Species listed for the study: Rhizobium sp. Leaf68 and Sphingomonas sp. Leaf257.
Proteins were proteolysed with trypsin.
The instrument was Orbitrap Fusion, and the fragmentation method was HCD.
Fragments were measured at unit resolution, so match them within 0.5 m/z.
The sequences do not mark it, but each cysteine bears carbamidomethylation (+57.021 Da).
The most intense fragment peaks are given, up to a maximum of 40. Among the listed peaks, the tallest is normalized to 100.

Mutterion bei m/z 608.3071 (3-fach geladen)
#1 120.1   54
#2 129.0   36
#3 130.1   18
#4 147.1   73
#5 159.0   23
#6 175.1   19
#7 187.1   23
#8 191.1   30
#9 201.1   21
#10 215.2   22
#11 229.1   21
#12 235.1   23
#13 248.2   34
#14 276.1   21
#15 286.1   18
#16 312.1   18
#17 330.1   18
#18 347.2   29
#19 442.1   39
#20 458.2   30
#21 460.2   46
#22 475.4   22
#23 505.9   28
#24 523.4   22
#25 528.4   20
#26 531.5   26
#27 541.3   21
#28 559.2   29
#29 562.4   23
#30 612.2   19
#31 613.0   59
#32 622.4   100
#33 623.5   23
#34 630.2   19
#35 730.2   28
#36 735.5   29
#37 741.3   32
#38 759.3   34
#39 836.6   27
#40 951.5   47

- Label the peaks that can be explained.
    622.4 y5
  147.1 y1
  120.1 Imm-F
  951.5 y8
  460.2 b5
  442.1 b5-H2O
  129.0 y1-H2O
  248.2 y2
  759.3 b8
  347.2 y3
  559.2 b6
  735.5 y6
  836.6 y7
  159.0 b2
  623.5 y5 isotope
  475.4 y4
  541.3 b6-H2O
  630.2 b7

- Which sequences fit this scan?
  TGDADVAEIDTLFQVTK
Estimated confidence: near certain, 99%
Competing matches: nothing close